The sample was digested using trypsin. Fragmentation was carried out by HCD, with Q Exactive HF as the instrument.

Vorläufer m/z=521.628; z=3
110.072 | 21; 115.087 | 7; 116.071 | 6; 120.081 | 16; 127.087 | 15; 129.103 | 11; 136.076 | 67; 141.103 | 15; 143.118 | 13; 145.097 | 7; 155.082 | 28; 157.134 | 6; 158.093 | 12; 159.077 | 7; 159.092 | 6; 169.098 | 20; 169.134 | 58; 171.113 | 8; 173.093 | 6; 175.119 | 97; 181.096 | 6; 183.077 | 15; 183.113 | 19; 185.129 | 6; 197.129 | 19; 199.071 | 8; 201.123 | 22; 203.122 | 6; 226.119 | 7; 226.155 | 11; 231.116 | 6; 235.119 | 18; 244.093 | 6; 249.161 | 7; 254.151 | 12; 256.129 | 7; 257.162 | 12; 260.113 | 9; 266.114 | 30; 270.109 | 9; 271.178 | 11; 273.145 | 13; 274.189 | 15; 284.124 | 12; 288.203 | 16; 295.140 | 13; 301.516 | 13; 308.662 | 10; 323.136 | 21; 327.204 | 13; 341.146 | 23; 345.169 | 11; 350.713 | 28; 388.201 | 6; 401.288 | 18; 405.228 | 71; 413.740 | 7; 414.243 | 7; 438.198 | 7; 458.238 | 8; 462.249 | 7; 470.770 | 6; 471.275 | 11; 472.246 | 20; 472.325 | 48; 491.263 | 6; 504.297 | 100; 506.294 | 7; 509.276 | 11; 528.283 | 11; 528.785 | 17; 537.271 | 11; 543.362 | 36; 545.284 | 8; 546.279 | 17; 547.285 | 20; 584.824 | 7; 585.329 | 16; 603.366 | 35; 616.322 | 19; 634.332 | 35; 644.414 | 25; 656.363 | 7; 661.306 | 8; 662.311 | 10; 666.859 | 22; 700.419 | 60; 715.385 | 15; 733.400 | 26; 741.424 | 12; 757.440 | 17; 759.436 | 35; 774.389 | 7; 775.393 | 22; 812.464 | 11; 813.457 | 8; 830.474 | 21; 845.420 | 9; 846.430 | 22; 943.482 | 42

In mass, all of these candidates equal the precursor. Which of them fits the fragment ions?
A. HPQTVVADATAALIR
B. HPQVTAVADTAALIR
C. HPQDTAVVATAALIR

Answer: B, HPQVTAVADTAALIR.

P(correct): 99%
Explained peaks: 175.119 [y(1) +R], 288.203 [y(2) +I], 401.288 [y(3) +L], 472.325 [y(4) +A], 543.362 [y(5) +A], 644.414 [y(6) +T], 759.436 [y(7) +D], 830.474 [y(8) +A], 235.119 [b(2) +HP], 462.249 [b(4) +QV], 634.332 [b(6) +TA], 733.400 [b(7) +V], 546.279 [b(11)++], 158.093 [y(1)-NH3], 271.178 [y(2)-NH3], 741.424 [y(7)-H2O], 812.464 [y(8)-H2O], 656.363 [y(13)-NH3++], 345.169 [b(3)-H2O], 545.284 [b(5)-H2O], 273.145 [b(5)-H2O++], 616.322 [b(6)-H2O], 308.662 [b(6)-H2O++], 715.385 [b(7)-H2O], 537.271 [b(11)-H2O++], 110.072 [imm H]